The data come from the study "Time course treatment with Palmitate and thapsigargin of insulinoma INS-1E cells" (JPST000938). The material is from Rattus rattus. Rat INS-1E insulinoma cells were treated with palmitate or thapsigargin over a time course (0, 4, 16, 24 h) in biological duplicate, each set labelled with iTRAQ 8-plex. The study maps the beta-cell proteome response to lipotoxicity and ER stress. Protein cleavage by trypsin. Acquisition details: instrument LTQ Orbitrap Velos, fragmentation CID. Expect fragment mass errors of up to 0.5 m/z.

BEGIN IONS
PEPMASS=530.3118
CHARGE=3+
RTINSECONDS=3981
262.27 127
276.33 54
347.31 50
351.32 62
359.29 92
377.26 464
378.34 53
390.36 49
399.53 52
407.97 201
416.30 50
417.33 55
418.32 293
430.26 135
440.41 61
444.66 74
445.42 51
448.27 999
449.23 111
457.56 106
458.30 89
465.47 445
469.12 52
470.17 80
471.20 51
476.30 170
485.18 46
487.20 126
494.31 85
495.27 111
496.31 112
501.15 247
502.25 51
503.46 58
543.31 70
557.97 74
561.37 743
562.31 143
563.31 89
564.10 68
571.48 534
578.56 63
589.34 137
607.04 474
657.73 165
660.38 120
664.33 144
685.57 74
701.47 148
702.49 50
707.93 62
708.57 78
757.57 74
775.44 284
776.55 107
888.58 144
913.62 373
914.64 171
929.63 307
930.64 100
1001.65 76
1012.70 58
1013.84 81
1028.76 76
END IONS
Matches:
1. (itraq8)-LGP(ox)LLDVLADSR (90%)
Modified residues: an iTRAQ 8-plex tag on the N-terminus and oxidation on P3; Calculated mass: 1587.9139 Da; Error: -0.2 ppm; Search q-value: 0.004; Residues the ladder does not order: none
Fragment ions: 262.27 y2, 359.29 y3-H2O, 377.26 y3, 378.34 y3 13C, 390.36 a1, 407.97 b5^2+, 418.32 b1, 430.26 y4-H2O, 448.27 y4, 449.23 y4 13C, 465.47 b6^2+, 501.15 y9^2+, 543.31 y5-H2O, 557.97 y10^2+, 561.37 y5, 562.31 y5 13C, 571.48 b8^2+, 607.04 b9^2+, 660.38 y6, 664.33 b10^2+, 701.47 b4, 702.49 b4 13C, 707.93 b11^2+, 775.44 y7, 776.55 y7 13C, 888.58 y8, 929.63 b6, 930.64 b6 13C, 1001.65 y9, 1028.76 b7